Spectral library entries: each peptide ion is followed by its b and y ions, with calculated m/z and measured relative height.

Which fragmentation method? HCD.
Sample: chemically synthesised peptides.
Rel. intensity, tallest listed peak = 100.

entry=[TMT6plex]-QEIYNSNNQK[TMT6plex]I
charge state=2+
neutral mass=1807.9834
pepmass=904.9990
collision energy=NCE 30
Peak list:
358.229 : 52 = b1
487.271 : 78 = b2
489.360 : 28 = y2
600.355 : 63 = b3
617.418 : 13 = y3
731.461 : 15 = y4
763.419 : 39 = b4
839.452 : 100 = b10^2
845.504 : 15 = y5
877.462 : 24 = b5
932.536 : 28 = y6
964.494 : 11 = b6
1046.579 : 37 = y7
1078.537 : 11 = b7
1192.580 : 15 = b8
1209.642 : 37 = y8
1320.638 : 9 = b9
1322.727 : 17 = y9
1451.769 : 17 = y10

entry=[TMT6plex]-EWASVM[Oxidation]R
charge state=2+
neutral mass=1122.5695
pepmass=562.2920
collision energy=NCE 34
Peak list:
175.119 : 100 = y1
359.213 : 62 = b1
545.292 : 28 = b2
579.292 : 5 = y5
616.329 : 47 = b3
703.361 : 85 = b4
765.371 : 13 = y6
802.430 : 68 = b5
949.465 : 10 = b6

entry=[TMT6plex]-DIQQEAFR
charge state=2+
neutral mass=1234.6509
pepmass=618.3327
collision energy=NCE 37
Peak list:
175.119 : 100 = y1
322.187 : 12 = y2
345.197 : 88 = b1
393.224 : 63 = y3
458.281 : 51 = b2
522.267 : 10 = y4
586.340 : 78 = b3
650.326 : 15 = y5
714.398 : 50 = b4
778.384 : 22 = y6
843.441 : 67 = b5
891.468 : 78 = y7
914.478 : 46 = b6
1061.547 : 15 = b7

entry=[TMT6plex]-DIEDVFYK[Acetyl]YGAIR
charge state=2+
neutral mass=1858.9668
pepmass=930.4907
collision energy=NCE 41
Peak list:
175.119 : 49 = y1
288.203 : 4 = y2
345.197 : 89 = b1
359.240 : 4 = y3
416.262 : 10 = y4
458.281 : 15 = b2
579.325 : 10 = y5
587.324 : 16 = b3
702.351 : 100 = b4
749.430 : 6 = y6
801.419 : 38 = b5
912.494 : 6 = y7
948.488 : 28 = b6
1059.562 : 8 = y8
1111.551 : 10 = b7
1158.631 : 26 = y9
1273.658 : 8 = y10
1402.700 : 3 = y11
1515.784 : 6 = y12

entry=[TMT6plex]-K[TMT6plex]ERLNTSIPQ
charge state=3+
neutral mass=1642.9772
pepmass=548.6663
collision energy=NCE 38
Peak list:
147.076 : 33 = y1
244.129 : 100 = y2
436.790 : 2 = b3^2
550.353 : 3 = b5^2
600.877 : 10 = b6^2
644.393 : 99 = b7^2
700.935 : 20 = b8^2
716.471 : 1 = b2
1287.779 : 2 = b7

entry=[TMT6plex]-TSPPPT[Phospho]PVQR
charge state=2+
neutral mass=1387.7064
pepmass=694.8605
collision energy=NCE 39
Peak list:
175.119 : 36 = y1
303.178 : 9 = y2
331.218 : 35 = b1
418.250 : 71 = b2
499.299 : 100 = y4
515.303 : 5 = b3

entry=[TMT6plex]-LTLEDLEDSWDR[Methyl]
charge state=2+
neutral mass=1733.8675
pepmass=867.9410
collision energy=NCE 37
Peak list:
189.135 : 100 = y1
304.162 : 4 = y2
343.254 : 47 = b1
444.302 : 32 = b2
490.241 : 3 = y3
557.386 : 16 = b3
577.273 : 76 = y4
686.429 : 18 = b4
692.300 : 11 = y5
801.456 : 52 = b5
821.342 : 4 = y6
914.540 : 12 = b6
934.427 : 29 = y7
1043.582 : 9 = b7
1049.453 : 9 = y8
1158.609 : 20 = b8
1178.496 : 6 = y9
1245.641 : 6 = b9
1291.580 : 6 = y10
1392.628 : 15 = y11
1546.747 : 5 = b11

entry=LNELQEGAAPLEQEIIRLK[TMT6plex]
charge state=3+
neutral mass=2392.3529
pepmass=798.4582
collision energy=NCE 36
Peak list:
228.134 : 34 = b2
357.177 : 47 = b3
376.276 : 47 = y1
436.318 : 6 = y5^2
470.261 : 6 = b4
489.360 : 16 = y2
564.869 : 9 = y7^2
598.320 : 3 = b5
629.390 : 9 = y8^2
645.461 : 3 = y3
685.932 : 6 = y9^2
734.458 : 100 = y10^2
769.977 : 38 = y11^2
805.496 : 16 = y12^2
834.006 : 62 = y13^2
898.528 : 44 = y14^2
962.557 : 25 = y15^2
1019.099 : 9 = y16^2
1083.620 : 9 = y17^2
1128.730 : 6 = y7
1257.773 : 9 = y8
1467.910 : 19 = y10

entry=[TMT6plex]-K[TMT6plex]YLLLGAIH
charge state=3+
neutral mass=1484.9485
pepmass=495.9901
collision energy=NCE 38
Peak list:
156.077 : 100 = y1
269.161 : 6 = y2
294.218 : 3 = b1^2
375.749 : 7 = b2^2
397.219 : 1 = y4
432.291 : 27 = b3^2
488.833 : 36 = b4^2
545.375 : 22 = b5^2
573.886 : 72 = b6^2
587.428 : 2 = b1
609.405 : 23 = b7^2
665.947 : 1 = b8^2
863.576 : 2 = b3
976.660 : 2 = b4
1146.765 : 2 = b6
1217.802 : 1 = b7

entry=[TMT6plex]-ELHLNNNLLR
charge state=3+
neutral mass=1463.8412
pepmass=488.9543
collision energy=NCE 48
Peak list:
175.119 : 24 = y1
288.203 : 6 = y2
305.182 : 9 = b3^2
359.213 : 100 = b1
361.724 : 1 = b4^2
401.287 : 4 = y3
418.745 : 3 = b5^2
472.297 : 60 = b2
515.330 : 3 = y4
609.356 : 10 = b3
629.373 : 4 = y5
743.416 : 5 = y6
856.500 : 2 = y7

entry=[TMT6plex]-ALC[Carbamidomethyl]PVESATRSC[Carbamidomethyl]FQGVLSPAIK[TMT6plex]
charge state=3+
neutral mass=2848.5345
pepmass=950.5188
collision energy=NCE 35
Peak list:
301.207 : 55 = b1
376.276 : 100 = y1
414.291 : 36 = b2
489.360 : 27 = y2
574.322 : 50 = b3
657.450 : 68 = y4
657.856 : 9 = b10^2
744.482 : 32 = y5
770.443 : 14 = b5
854.921 : 9 = b13^2
857.566 : 18 = y6
897.001 : 9 = y14^2
899.486 : 23 = b6
932.519 : 18 = y15^2
947.461 : 14 = b15^2
976.035 : 9 = y16^2
996.995 : 18 = b16^2
1040.557 : 14 = y17^2
1053.537 : 14 = b17^2
1097.053 : 14 = b18^2
1138.617 : 36 = y19^2
1181.098 : 9 = b20^2
1218.632 : 14 = y20^2
1275.175 : 14 = y21^2